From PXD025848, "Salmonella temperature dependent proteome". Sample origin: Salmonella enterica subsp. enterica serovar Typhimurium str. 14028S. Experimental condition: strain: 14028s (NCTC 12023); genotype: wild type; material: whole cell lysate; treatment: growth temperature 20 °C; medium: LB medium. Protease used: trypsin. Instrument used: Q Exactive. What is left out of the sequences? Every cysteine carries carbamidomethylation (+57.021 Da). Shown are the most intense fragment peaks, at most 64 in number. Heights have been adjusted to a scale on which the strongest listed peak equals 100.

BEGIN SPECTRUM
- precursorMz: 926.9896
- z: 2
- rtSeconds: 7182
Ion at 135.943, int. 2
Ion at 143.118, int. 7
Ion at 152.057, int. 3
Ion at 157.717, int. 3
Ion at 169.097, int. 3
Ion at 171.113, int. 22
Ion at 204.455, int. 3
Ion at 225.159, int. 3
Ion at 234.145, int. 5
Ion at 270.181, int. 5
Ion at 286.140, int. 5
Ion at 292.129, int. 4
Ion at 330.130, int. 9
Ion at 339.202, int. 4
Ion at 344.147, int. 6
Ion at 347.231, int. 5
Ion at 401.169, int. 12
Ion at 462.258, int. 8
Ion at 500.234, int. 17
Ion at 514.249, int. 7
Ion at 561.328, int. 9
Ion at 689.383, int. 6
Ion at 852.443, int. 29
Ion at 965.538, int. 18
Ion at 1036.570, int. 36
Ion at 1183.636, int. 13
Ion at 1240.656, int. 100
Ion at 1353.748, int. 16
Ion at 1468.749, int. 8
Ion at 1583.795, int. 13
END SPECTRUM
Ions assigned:
mz,ion
143.118,a(2)
171.113,b(2)
234.145,y(2)
270.181,b(3)
286.140,internal-AVD
292.129,internal-YQ
330.130,internal-VDD
344.147,internal-DDI
347.231,y(3)
401.169,internal-AVDD
462.258,y(4)
500.234,b(5)
561.328,y(5)
689.383,y(6)
852.443,y(7)
965.538,y(8)
1036.570,y(9)
1183.636,y(10)
1240.656,y(11)
1353.748,y(12)
1468.749,y(13)
1583.795,y(14)
Hits:
#1 VAVDDIGFAIYQVDLSK (confidence 0.99)
PTMs: none | Bond coverage: 14 of 16 | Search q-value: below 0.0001 | Measured neutral mass: 1851.965 Da